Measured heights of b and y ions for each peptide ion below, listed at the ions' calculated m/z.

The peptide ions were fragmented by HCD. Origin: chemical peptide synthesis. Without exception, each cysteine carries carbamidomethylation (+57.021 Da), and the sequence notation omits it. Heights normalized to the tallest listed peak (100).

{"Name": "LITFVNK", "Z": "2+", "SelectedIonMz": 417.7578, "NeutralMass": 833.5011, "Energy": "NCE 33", "mzs": [608.340, 261.156, 360.224, 507.293, 227.175, 147.113, 721.424, 328.223], "intensities": [100, 88, 51, 24, 21, 19, 16, 3], "label": ["y5+", "y2+", "y3+", "y4+", "b2+", "y1+", "y6+", "b3+"]}

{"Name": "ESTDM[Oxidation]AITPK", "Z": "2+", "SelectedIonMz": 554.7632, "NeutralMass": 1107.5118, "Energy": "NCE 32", "mzs": [244.166, 345.213, 529.334, 676.370, 791.397, 147.113, 892.444, 217.082, 458.297, 446.726, 396.202, 979.477, 338.689, 490.242, 651.229], "intensities": [100, 98, 32, 23, 22, 19, 16, 14, 11, 8, 4, 4, 3, 2, 2], "label": ["y2+", "y3+", "y5+", "y6+", "y7+", "y1+", "y8+", "b2+", "y4+", "y8++", "y7++", "y9+", "y6++", "y9++", "b6+"]}

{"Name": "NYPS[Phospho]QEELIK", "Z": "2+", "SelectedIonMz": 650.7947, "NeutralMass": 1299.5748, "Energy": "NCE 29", "mzs": [512.242, 1023.476, 278.114, 147.113, 593.773, 260.197, 759.425, 373.281, 502.324, 631.366, 375.166], "intensities": [100, 20, 14, 11, 10, 4, 4, 3, 3, 3, 2], "label": ["y8++", "y8+", "b2+", "y1+", "y9++", "y2+", "y6+", "y3+", "y4+", "y5+", "b3+"]}